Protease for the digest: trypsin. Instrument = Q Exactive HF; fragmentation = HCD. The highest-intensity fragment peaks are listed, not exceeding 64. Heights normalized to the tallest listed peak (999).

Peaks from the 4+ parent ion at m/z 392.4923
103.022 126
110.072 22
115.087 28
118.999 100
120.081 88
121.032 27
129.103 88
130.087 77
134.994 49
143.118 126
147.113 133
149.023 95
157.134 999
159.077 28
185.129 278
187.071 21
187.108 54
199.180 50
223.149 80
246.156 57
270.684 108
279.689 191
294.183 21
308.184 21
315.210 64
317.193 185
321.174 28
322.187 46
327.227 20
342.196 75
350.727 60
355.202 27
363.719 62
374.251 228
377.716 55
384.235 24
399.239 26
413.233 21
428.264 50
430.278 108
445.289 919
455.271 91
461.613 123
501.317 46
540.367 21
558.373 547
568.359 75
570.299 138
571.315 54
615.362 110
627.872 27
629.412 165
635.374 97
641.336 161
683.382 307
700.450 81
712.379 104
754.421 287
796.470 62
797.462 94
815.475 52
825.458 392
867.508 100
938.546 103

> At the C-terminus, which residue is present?
K, lysine.

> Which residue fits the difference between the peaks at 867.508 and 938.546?
The difference is 71.038, which corresponds to alanine (A), residue mass 71.037.

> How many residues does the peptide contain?
The peptide has 15 residues.

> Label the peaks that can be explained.
| m/z | ion |
|---|---|
| 147.113 | y1 +K |
| 374.251 | y3 +AR |
| 445.289 | y4 +A |
| 223.149 | y4++ |
| 558.373 | y5 +L |
| 279.689 | y5++ |
| 629.412 | y6 +A |
| 315.210 | y6++ |
| 700.450 | y7 +A |
| 350.727 | y7++ |
| 815.475 | y8 +D |
| 635.374 | y12++ |
| 461.613 | y13+++ +L |
| 185.129 | b2 +AL |
| 568.359 | b5 +LNR |
| 867.508 | b8 +AID |
| 938.546 | b9 +A |
| 129.103 | y1-H2O |
| 130.087 | y1-NH3 |
| 428.264 | y4-NH3 |
| 797.462 | y8-H2O |
| 399.239 | y8-H2O++ |
| 157.134 | a2 |
| 540.367 | a5 |
| 159.077 | DA-CO internal |
| 187.071 | DA internal |
| 384.235 | LNR internal |
| 455.271 | LNRA internal |

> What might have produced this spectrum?
ALLNRAIDAALAARK
Confidence: firm

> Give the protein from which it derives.
Delta-1-pyrroline-5-carboxylate dehydrogenase, mitochondrial (Aldh4a1, Q8CHT0), residues 99 to 113.

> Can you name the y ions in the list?
y1, y3, y4, y5, y6, y7, y8, y12 and y13.